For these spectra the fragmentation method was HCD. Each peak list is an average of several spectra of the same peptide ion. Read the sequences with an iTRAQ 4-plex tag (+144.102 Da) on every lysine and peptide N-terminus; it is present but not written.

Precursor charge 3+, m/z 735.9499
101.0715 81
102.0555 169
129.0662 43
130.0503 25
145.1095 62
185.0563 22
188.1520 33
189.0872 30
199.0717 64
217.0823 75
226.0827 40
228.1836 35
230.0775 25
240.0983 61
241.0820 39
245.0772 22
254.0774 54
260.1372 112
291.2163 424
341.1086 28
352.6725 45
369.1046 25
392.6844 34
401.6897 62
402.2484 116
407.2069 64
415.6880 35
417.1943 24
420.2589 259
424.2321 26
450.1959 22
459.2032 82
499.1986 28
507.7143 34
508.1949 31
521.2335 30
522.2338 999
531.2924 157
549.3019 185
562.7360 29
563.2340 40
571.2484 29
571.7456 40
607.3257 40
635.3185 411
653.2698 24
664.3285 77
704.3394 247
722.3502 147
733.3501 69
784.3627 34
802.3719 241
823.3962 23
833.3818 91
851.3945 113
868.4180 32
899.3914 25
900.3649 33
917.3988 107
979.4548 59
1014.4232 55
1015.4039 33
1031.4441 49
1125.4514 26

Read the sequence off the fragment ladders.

For precursor m/z 735.9499 and charge 3+: neutral mass 2204.828 Da.

y series, C-terminal end first, starting from the mass of water plus a proton (19.018):
y1 291.2163: +272.1985 = K(+144.10)
y2 420.2589: +129.0426 = E
y3 549.3019: +129.0430 = E
y4 664.3285: +115.0266 = D
Beyond the last y ion, up to the whole peptide (MH+): 1541.51 = an unread stretch

We read the b series from the N-terminus, starting from a proton (1.007):
b1 260.1372: +259.1299 = D with the terminal +144.10
b2 407.2069: +147.0697 = F
b3 522.2338: +115.0269 = D
b4 635.3185: +113.0847 = L/I
b5 722.3502: +87.0317 = S
b6 851.3945: +129.0443 = E
b7 979.4548: +128.0603 = Q

b 979.4548 plus y 664.3285 differs from the neutral mass plus two protons by 563.06 = an unread stretch

These steps get as far as DFDLSEQ(563.06 Da)DEEK, leaving the gaps open. L = Leu or Ile.

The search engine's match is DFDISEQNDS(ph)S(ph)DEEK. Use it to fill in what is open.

NDS(ph)S(ph) accounts for the 563.06 gap (calc. 563.067).
The whole peptide comes to 2204.828 Da, against 2204.828 measured.

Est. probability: 0.99
Explained peaks: Imm-Q 101.07, Imm-E 102.06, cleaved tag 145.11, int(SE-CO) 189.09, int(SE-H2O) 199.07, int(SE) 217.08, int(ND) 230.08, int(DE) 245.08, b1 260.14, y1 291.22, y2-H2O 402.25, b2 407.21, y2 420.26, y7-H3PO4(2+) 508.19, b3 522.23, y3-H2O 531.29, y3 549.30, a4 607.33, b4 635.32, y4 664.33, b5-H2O 704.34, b5 722.35, y5-H3PO4 733.35, a6 823.40, b6-H2O 833.38, b6 851.39, b7 979.45